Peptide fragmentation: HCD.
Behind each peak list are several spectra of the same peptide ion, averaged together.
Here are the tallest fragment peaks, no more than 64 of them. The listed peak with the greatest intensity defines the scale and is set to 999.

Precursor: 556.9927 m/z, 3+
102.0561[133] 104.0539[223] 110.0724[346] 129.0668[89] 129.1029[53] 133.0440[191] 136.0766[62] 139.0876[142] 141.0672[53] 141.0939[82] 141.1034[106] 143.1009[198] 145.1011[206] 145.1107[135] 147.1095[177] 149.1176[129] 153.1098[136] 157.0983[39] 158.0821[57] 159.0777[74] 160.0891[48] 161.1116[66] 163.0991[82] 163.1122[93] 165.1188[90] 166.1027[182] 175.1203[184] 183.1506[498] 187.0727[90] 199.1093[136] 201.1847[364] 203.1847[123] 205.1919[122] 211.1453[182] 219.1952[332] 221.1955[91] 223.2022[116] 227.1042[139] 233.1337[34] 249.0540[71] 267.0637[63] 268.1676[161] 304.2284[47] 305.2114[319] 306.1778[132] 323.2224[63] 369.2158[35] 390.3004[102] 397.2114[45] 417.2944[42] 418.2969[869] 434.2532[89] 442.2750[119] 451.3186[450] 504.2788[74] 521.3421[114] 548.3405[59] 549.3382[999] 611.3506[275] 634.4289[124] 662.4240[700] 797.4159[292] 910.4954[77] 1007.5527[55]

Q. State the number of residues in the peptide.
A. Its length is 9 residues.

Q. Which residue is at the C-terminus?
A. Lysine, written K.

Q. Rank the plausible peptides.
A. [iTRAQ8plex]-IMLPLGEC[Carbamidomethyl]K[iTRAQ8plex] (prob. 99%)

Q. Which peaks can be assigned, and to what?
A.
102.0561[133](E immonium) 104.0539[223](M immonium) 110.0724[346](none) 129.0668[89](none) 129.1029[53](none) 133.0440[191](C(cam) immonium) 136.0766[62](none) 139.0876[142](none) 141.0672[53](none) 141.0939[82](none) 141.1034[106](none) 143.1009[198](none) 145.1011[206](none) 145.1107[135](none) 147.1095[177](none) 149.1176[129](none) 153.1098[136](none) 157.0983[39](none) 158.0821[57](none) 159.0777[74](internal GE-CO) 160.0891[48](none) 161.1116[66](none) 163.0991[82](none) 163.1122[93](none) 165.1188[90](none) 166.1027[182](none) 175.1203[184](none) 183.1506[498](internal LP-CO) 187.0727[90](internal GE) 199.1093[136](none) 201.1847[364](none) 203.1847[123](none) 205.1919[122](none) 211.1453[182](internal LP) 219.1952[332](none) 221.1955[91](none) 223.2022[116](none) 227.1042[139](none) 233.1337[34](none) 249.0540[71](none) 267.0637[63](none) 268.1676[161](internal PLG) 304.2284[47](none) 305.2114[319](tag ion) 306.1778[132](y2++) 323.2224[63](none) 369.2158[35](none) 390.3004[102](a1) 397.2114[45](internal PLGE) 417.2944[42](none) 418.2969[869](b1) 434.2532[89](none) 442.2750[119](none) 451.3186[450](y1) 504.2788[74](y6++) 521.3421[114](a2) 548.3405[59](none) 549.3382[999](b2) 611.3506[275](y2) 634.4289[124](a3) 662.4240[700](b3) 797.4159[292](y4) 910.4954[77](y5) 1007.5527[55](y6)

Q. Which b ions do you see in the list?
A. b1, b2 and b3.